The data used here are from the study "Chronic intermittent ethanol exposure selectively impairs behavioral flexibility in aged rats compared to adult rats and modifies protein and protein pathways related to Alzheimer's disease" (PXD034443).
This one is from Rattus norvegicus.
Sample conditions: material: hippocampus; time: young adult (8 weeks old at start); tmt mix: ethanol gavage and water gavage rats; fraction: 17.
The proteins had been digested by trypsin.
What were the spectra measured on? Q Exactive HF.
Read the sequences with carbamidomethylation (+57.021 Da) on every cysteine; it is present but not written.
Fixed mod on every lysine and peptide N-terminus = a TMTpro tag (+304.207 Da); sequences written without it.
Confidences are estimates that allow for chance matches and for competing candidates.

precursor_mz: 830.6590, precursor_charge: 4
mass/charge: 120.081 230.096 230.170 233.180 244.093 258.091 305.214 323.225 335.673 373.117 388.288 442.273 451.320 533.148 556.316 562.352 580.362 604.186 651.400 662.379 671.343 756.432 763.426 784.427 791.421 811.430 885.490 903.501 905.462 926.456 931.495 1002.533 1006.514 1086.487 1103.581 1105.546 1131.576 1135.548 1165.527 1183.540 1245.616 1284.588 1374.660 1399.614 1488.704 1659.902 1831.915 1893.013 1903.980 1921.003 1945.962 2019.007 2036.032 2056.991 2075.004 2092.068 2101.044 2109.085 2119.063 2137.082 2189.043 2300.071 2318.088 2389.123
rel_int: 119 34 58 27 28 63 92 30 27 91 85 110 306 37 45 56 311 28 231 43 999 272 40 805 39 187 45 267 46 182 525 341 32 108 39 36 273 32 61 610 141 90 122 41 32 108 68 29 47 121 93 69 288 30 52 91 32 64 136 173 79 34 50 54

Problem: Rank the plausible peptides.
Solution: HGGDLFAENENKDTPCDCAEK [99%]

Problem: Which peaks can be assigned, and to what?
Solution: 671.343 b4; 784.427 b5; 1183.540 y7; 931.495 b6; 1002.533 b7; 580.362 y2; 451.320 y1; 2036.032 b13; 1131.576 b8; 756.432 a5; 903.501 a6; 651.400 y3; 811.430 y4; 926.456 y5; 2137.082 b14; 1245.616 b9; 2119.063 b14-H2O; 1374.660 b10; 1921.003 b12; 120.081 immonium F; 442.273 b1; 1086.487 y6; 1945.962 y11; 305.214 cleaved tag; 373.117 PCD internal; 1284.588 y8; 2189.043 y13; 2019.007 b13-NH3; 1831.915 y10; 2109.085 a14; 258.091 PC internal; 1165.527 y7-H2O; 562.352 y2-H2O; 2389.123 y15; 2075.004 y12; 2318.088 y14; 1903.980 b12-NH3; 556.316 b3; 662.379 NKD internal; 1399.614 y9; 763.426 NKDT internal; 791.421 ENKD internal; 1103.581 a8; 533.148 PCDC internal; 230.096 PC-CO internal; 2300.071 y14-H2O; 1488.704 b11; 2056.991 y12-H2O; 1893.013 a12; 244.093 EN internal; 604.186 PCDCA internal